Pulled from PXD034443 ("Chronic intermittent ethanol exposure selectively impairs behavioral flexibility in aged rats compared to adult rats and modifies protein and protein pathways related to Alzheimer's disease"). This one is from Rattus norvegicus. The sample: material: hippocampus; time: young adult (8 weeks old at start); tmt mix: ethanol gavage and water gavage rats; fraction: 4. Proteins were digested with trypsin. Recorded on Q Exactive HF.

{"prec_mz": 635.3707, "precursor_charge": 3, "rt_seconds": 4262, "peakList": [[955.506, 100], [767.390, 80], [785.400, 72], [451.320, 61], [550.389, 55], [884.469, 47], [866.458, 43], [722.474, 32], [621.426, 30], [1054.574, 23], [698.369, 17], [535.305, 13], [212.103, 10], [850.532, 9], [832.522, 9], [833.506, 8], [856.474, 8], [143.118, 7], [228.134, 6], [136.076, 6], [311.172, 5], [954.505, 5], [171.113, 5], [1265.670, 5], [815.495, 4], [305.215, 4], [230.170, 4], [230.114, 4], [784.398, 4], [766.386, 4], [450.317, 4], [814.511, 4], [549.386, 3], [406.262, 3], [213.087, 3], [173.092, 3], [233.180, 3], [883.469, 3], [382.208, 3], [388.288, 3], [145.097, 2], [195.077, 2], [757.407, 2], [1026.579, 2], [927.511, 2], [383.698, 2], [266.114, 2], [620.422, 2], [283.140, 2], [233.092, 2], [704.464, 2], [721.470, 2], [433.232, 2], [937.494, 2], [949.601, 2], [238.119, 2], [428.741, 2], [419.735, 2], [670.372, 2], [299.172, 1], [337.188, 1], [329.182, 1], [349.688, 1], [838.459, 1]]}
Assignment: (tmtpro)-TEYSVAVQTAVK(tmtpro) [almost certain, 99%]
Elemental formula: C73[13C]14H144N16[15N]4O26
Calculated mass: 1903.0912 Da
Error: -0.5 ppm
Intensity explained: 91%
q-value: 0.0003
Species: Rattus norvegicus
Residues the ladder does not order: none
Interpreted peaks:
ion	m/z
y1	451.320
y2	550.389
y3	621.426
y4	722.474
y5	850.532
y6	949.601
b1	406.262
b2	535.305
b3	698.369
b4	785.400
b5	884.469
b6	955.506
b7	1054.574
y4-H2O	704.464
y5-H2O	832.522
y5-NH3	833.506
b4-H2O	767.390
b5-H2O	866.458
b6-H2O	937.494
b9-H2O	1265.670
a3	670.372
a4	757.407
a5	856.474
a6	927.511
a7	1026.579
internal VA-CO	143.118
internal TA-CO	145.097
internal VA	171.113
internal TA	173.092
internal QT-H2O	212.103
internal VQ	228.134
internal QT	230.114
internal AVQ	299.172
internal VQT-H2O	311.172
internal VQT	329.182
imm. Y	136.076
intact tag	305.215